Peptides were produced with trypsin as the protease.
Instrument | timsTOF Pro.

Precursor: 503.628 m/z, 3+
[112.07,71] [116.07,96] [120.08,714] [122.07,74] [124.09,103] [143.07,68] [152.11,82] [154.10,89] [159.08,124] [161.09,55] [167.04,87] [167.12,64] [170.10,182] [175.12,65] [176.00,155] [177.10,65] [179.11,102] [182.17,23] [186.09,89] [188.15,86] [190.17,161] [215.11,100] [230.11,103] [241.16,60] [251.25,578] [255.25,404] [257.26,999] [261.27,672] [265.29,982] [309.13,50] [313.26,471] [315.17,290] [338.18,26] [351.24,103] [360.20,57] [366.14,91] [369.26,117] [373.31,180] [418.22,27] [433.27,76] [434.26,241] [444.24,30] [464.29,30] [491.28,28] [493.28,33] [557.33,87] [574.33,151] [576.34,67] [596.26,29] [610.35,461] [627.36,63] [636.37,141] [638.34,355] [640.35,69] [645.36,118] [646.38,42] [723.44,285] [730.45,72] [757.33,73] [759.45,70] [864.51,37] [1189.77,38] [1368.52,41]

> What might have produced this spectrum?
1. (tmtpro)-EGFLLALTQGR (almost certain)

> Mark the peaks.
y1 +R (175.12), y3 +QG (360.20), y5 +LT (574.33), y6 +A (645.36), b1 +(tmtpro)-E (434.26), b2 +G (491.28), b3 +F (638.34), b5 +LL (864.51), y2-NH3 (215.11), y6-H2O (627.36), a3 (610.35), F immonium (120.08)

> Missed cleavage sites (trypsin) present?
No site was missed.

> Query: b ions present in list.
b1, b2, b3 and b5.